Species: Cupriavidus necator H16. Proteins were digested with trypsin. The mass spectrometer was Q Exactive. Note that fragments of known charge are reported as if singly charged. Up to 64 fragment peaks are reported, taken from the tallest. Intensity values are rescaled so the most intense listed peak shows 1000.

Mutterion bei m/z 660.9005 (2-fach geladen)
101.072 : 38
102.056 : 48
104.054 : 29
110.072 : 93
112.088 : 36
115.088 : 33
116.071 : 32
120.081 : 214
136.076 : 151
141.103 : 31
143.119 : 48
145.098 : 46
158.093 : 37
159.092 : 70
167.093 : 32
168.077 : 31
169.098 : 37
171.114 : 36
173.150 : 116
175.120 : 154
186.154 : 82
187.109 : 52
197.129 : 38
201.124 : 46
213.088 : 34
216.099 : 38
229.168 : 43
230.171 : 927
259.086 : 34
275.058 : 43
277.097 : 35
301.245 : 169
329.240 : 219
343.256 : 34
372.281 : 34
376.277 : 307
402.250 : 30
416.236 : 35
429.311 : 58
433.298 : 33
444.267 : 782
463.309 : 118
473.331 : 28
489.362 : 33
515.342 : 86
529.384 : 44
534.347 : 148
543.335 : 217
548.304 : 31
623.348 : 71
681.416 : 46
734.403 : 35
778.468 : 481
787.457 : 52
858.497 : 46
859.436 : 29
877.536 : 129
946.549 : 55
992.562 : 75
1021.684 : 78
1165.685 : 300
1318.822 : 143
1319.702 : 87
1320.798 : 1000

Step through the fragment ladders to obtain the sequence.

The precursor m/z of 660.9005 at charge 2+ translates to a neutral mass of 1319.786 Da.

The y-ion series, read from the C-terminus, with a start of 19.018 (water plus a proton):
y1 376.277: +357.259 = K(+229.16)
y2 463.309: +87.032 = S
y3 534.347: +71.038 = A
y4 681.416: +147.069 = F
y5 778.468: +97.052 = P
y6 877.536: +99.068 = V
y7 992.562: +115.026 = D
MH+ - last y ion: 328.23 = V with the terminal +229.16

b ladder from the N-terminus, baseline proton = 1.007:
b1 329.240: +328.233 = V with the terminal +229.16
b2 444.267: +115.027 = D
b3 543.335: +99.068 = V
b5 787.457: +244.122 = possibly F + P, or L/I + M (order not shown)
b6 858.497: +71.040 = A
How far from the last b ion to MH+ minus water? 444.29 = possibly K(+229.16) + S (order not shown)

The peptide matched here is [TMT6plex]-VDVPFASK[TMT6plex]; its mass is calculated as 1319.785 Da.

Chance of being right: 99%
Assignments: 376.277 -> y1+, 463.309 -> y2+, 534.347 -> y3+, 681.416 -> y4+, 778.468 -> y5+, 877.536 -> y6+, 992.562 -> y7+, 329.240 -> b1+, 444.267 -> b2+, 543.335 -> b3+, 787.457 -> b5+, 858.497 -> b6+, 301.245 -> a1+, 515.342 -> a3+, 1320.798 -> p+, 197.129 -> int VP, 120.081 -> Imm-F, 230.171 -> tag ion